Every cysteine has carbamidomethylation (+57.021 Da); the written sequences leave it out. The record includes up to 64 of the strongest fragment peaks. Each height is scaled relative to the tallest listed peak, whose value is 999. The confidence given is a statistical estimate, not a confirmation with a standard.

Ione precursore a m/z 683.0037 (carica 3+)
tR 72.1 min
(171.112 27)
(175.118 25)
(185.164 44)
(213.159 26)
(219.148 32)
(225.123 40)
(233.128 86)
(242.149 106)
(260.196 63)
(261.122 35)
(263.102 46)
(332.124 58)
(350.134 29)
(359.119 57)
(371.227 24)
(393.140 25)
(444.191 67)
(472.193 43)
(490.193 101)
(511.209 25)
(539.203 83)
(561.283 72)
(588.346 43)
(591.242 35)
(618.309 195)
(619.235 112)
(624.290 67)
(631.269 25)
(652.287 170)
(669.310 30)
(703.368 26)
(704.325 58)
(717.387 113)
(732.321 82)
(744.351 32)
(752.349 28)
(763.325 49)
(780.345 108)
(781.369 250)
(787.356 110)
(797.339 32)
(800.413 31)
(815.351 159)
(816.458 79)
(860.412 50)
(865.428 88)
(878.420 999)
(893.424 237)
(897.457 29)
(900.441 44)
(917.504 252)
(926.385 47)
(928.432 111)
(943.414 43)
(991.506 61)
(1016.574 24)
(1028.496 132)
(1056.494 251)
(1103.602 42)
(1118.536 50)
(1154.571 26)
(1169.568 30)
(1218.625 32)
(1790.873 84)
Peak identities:
225.12	b2-NH3
233.13	int. PY-CO
242.15	b2
260.20	y2
261.12	int. PY
359.12	int. GGDE
371.23	y3-H2O
393.14	int. YGGD
490.19	int. PYGGD
539.20	int. PSHGC
561.28	y5
618.31	y6
619.24	int. PYGGDE
652.29	int. PSHGCL
752.35	a7
763.33	b7-NH3
780.35	b7
781.37	y7
860.41	y8-H2O
865.43	a8
878.42	y8
893.42	b8
991.51	y9
1028.50	a9
1056.49	b9
1154.57	y10
1169.57	b10
Candidate peptides:
  IQPSHGCLYIPYGGDEIK - 99%
PTMs: only the fixed ones
Chemical formula: C92H139N23O28S
Monoisotopic mass: 2045.9881 Da
Intensity explained: 62%
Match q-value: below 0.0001

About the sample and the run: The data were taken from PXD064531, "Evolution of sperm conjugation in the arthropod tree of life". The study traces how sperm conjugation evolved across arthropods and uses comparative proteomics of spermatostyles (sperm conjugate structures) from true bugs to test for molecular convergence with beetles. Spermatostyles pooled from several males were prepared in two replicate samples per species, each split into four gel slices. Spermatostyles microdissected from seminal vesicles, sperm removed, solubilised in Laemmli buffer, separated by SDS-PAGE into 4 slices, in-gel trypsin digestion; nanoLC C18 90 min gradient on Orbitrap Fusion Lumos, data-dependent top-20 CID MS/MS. The protein sample was treated with trypsin for digestion. Acquisition was done on Orbitrap Fusion Lumos.